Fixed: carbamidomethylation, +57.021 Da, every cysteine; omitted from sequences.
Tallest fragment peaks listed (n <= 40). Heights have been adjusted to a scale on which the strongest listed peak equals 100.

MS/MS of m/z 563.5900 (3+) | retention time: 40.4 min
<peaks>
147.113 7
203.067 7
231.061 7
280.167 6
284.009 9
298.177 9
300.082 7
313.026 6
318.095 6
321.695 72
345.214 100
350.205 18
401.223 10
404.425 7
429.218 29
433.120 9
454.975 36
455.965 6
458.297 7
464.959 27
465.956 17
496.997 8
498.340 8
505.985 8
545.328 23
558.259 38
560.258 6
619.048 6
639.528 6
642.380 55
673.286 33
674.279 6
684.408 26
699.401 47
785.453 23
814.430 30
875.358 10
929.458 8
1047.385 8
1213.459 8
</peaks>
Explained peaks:
147.11 → y1
345.21 → y3
458.30 → y4
545.33 → y5
642.38 → y6
321.70 → y6++
699.40 → y7
350.21 → y7++
814.43 → y8
929.46 → y9
298.18 → b3
429.22 → b4
558.26 → b5
673.29 → b6
1047.39 → b10
280.17 → b3-H2O
1213.46 → b12-H2O
401.22 → a4
203.07 → DS internal
231.06 → DD internal
300.08 → DSD-H2O internal
318.10 → DSD internal
433.12 → DSDD internal
Interpretation: PSLMEDSDDGPSLPTK (high)
Formula: C70H113N17O29S
Error: -7.6 ppm
Matched intensity: 72%
Organism: Homo sapiens
Neutral mass: 1687.748 Da
Order taken from the database: P1-L3, P14-T15

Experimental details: The sample was taken from Homo sapiens. Frag. method: HCD.